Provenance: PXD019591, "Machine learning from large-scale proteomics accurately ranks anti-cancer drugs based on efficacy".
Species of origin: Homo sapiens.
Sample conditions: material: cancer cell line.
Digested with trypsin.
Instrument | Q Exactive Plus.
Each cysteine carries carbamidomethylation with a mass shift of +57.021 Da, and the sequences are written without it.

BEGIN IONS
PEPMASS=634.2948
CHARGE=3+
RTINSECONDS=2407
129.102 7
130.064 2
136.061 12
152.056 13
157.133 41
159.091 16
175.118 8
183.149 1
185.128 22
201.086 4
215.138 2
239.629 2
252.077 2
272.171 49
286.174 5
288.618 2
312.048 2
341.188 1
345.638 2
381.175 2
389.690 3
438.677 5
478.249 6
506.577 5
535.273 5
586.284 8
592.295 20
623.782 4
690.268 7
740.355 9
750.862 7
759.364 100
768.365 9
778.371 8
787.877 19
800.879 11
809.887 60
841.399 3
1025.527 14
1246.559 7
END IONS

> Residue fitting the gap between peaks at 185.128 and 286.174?
gap=101.046; residue=threonine (T); residue mass=101.048

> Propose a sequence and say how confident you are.
ALTPIRDEEWGGHS[+79.9663]PR
Confidence: almost certain
Not ruled out: none in contention

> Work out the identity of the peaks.
157.133 a2 | 159.091 immonium W | 175.118 y1 | 185.128 b2 | 215.138 int(LT) | 239.629 y4-H3PO4^2 | 272.171 y2 | 286.174 b3 | 288.618 y4^2 | 341.188 y3-H3PO4 | 345.638 y6^2 | 389.690 y7-H3PO4^2 | 438.677 y7^2 | 478.249 y4-H3PO4 | 535.273 y5-H3PO4 | 592.295 y6-H3PO4 | 690.268 y6 | 740.355 int(PIRDEE) | 759.364 y13-H3PO4^2 | 778.371 y7-H3PO4 | 809.887 y14-H3PO4^2 | 1025.527 b9